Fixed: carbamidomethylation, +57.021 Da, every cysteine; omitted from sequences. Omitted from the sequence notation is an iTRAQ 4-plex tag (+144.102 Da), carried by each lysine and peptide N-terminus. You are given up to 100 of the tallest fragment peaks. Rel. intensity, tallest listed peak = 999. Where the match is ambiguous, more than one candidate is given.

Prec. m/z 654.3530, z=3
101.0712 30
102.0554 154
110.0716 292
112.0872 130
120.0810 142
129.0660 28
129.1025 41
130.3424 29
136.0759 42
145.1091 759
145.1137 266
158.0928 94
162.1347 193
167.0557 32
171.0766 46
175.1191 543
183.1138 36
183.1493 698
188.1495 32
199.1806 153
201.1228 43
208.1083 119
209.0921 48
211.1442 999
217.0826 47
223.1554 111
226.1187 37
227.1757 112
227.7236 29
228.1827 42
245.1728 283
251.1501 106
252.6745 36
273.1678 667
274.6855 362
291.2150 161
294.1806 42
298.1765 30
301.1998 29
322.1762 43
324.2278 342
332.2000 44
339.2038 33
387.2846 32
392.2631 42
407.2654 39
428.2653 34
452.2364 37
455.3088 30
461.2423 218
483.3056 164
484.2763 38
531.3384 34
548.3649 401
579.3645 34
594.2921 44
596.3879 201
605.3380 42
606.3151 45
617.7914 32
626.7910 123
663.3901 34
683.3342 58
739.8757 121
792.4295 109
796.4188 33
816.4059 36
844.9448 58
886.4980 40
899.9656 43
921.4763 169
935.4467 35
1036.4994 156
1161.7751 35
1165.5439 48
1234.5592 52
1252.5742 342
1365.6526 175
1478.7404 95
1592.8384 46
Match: QPLLLSEDEEDTKR
Est. probability: 99%
Alternatives: -
Modifications: only the fixed ones
Calculated mass: 1960.0357 Da
Mass error: +0.8 ppm
Matched intensity: 76%
Species: Mus musculus
Measured neutral mass: 1960.037 Da
Order taken from the database: T12-K13
Explained peaks:
imm Q	101.07
imm E	102.06
imm R-NH3	112.09
whole tag	145.11
y1-NH3	158.09
y1	175.12
int LS-H2O	183.11
int PL-CO	183.15
int LL-CO	199.18
int LS	201.12
int PL	211.14
int SE	217.08
int LL	227.18
a1	245.17
b1	273.17
y3++	274.69
int PLL	324.23
y4++	332.20
y6-H2O++	452.24
a3	455.31
y6++	461.24
b3	483.31
y3-NH3	531.34
y3	548.36
b4-NH3	579.36
b4	596.39
y9-H2O++	617.79
y9++	626.79
y4	663.39
y10++	683.33
y11++	739.88
y5	792.43
y12++	796.42
y13++	844.94
y6	921.48
y7	1036.50
y8	1165.54
y9-H2O	1234.56
y9	1252.57
y10	1365.65
y11	1478.74

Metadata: The sample was prepared from Mus musculus. Sample conditions: material: primary astrocytes; extract: singly phosphorylated peptides; fraction: 2. Peptides were generated by digestion with trypsin. Measured on Q Exactive.